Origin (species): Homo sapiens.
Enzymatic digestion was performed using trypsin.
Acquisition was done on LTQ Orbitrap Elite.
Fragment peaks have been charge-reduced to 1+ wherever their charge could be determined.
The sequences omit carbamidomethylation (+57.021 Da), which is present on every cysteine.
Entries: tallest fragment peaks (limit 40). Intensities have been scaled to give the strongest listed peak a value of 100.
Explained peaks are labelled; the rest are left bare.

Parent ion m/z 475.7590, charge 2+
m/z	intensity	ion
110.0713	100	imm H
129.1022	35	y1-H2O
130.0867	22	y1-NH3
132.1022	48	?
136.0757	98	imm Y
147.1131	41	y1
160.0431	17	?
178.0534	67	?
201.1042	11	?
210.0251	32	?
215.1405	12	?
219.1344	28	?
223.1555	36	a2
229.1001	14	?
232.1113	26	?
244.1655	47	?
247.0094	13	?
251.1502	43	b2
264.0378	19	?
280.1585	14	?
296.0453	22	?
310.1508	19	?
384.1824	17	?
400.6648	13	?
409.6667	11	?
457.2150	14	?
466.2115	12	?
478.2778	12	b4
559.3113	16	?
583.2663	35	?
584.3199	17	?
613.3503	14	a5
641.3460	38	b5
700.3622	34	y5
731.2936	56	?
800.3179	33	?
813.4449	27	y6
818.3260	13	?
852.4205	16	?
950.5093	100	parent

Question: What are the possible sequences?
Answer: HLLNYYK
Estimated confidence: 0.98
Also possible: nothing close